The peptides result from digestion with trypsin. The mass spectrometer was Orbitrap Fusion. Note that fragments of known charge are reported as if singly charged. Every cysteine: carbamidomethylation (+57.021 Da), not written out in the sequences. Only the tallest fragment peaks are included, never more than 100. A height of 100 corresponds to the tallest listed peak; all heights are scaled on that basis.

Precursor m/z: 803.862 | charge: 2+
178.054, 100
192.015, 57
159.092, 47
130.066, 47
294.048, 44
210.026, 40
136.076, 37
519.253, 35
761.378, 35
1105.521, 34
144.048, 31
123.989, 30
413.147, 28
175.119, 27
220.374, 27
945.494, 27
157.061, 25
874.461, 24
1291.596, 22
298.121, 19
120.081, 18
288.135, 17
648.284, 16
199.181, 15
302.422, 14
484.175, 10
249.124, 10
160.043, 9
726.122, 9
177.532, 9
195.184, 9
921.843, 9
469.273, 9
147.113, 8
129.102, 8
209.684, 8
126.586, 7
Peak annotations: 175.119 y1 +R | 519.253 y5 | 648.284 y6 +E | 761.378 y7 +L | 874.461 y8 +L | 945.494 y9 +A | 1105.521 y10 +C | 1291.596 y12 +DA | 298.121 b2-18 | 413.147 b3-18 | 484.175 b4-18 | 288.135 a2 | 159.092 imm(W)
Likeliest peptide: EWDACALLEGASER
Confidence: 0.99
Close rivals: none found
Modified residues: only the fixed ones; Explained intensity: 37%; Bond coverage: 8 of 13; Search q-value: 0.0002; Stretches of unproven order: E1-W2, D3-A4, G10-E13